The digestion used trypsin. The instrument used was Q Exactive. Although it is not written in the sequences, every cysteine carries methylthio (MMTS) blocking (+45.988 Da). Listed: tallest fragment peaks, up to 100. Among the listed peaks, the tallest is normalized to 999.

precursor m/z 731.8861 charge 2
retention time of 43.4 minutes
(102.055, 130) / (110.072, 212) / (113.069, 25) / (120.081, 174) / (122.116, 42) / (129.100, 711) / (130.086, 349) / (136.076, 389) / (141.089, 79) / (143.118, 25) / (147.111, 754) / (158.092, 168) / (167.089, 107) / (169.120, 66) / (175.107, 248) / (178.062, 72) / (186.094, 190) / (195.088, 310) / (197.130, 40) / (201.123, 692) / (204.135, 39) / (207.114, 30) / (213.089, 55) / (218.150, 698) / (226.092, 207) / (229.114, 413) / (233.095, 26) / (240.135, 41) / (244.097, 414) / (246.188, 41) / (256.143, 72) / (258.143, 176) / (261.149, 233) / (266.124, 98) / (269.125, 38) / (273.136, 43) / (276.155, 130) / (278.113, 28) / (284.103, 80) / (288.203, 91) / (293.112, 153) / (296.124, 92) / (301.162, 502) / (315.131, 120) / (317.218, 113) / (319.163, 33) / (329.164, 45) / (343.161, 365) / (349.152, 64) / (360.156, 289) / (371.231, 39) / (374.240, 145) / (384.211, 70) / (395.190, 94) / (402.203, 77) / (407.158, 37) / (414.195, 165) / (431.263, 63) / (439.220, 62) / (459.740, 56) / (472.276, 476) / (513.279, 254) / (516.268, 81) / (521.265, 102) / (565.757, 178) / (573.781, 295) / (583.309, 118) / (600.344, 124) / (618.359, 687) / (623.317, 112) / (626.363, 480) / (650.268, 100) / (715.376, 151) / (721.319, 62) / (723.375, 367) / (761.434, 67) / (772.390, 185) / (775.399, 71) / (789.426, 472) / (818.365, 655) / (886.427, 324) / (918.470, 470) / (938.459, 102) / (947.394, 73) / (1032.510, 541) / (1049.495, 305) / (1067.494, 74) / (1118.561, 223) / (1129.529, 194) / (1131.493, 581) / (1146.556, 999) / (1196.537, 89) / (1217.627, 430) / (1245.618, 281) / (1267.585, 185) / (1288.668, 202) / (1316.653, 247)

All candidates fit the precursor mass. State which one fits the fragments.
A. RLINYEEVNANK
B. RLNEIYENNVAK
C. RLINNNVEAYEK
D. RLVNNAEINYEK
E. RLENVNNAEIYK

Option B, RLNEIYENNVAK. Matches (b and y ions) = 6 for A, 15 for B, 4 for C, 4 for D and 3 for E.

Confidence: 0.99
Fragment assignments: 147.111 y_1+ | 218.150 y_2+ | 317.218 y_3+ | 431.263 y_4+ | 513.279 b_4+ | 626.363 b_5+ | 789.426 b_6+ | 918.470 b_7+ | 459.740 b_7++ | 1032.510 b_8+ | 1146.556 b_9+ | 573.781 b_9++ | 1245.618 b_10+ | 623.317 b_10++ | 1316.653 b_11+ | 130.086 y_1-NH3+ | 201.123 y_2-NH3+ | 329.164 y_6-NH3++ | 1288.668 y_11-H2O+ | 772.390 b_6-NH3+ | 1129.529 b_9-NH3+ | 761.434 a_6+ | 1118.561 a_9+ | 1217.627 a_10+ | 723.375 prec-NH3++ | 407.158 int(YEN) | 102.055 immonium E | 136.076 immonium Y
Likely interfering peptide: DINAYNGDQPVEK (2+), giving 276.155 y_2+ | 343.161 b_3+ | 472.276 y_4+ | 886.427 y_8+ | 1049.495 y_9+